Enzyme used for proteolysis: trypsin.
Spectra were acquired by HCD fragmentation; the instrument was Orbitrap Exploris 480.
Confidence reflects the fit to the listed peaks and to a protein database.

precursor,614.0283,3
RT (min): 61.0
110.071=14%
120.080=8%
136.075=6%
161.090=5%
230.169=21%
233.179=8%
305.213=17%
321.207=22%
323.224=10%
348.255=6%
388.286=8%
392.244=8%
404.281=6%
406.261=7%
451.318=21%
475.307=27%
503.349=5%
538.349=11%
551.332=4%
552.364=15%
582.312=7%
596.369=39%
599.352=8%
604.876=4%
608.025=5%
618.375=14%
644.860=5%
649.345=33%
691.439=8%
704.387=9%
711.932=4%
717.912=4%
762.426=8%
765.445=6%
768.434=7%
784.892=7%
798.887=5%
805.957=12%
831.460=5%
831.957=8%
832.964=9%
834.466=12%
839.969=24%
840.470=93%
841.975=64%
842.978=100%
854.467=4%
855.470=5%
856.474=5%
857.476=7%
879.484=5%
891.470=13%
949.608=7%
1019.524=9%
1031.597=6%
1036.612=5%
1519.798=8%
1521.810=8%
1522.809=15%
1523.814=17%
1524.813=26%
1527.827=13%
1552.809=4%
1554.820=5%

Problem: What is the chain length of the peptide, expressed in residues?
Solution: Residues: 11.

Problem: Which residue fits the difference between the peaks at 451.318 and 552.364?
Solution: For a gap of 101.046, the match is threonine (T), with residue mass 101.048.

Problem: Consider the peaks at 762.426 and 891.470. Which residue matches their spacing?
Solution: They sit 129.044 apart, and that matches glutamate (E) (residue mass 129.043).

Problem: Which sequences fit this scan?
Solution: [TMTpro]-TQDLEGALRTK[TMTpro] (confidence 99%)

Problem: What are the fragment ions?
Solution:
451.318,y1
552.364,y2
949.608,y6
475.307,y6(2+)
596.369,y8(2+)
717.912,y10(2+)
406.261,b1
649.345,b3
762.426,b4
891.470,b5
1019.524,b7
644.860,b9(2+)
691.439,y3-NH3
608.025,parent-H2O(3+)
305.213,intact tag

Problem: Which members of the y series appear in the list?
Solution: y1, y2, y6, y8 and y10.

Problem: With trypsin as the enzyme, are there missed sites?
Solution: 1: after R9.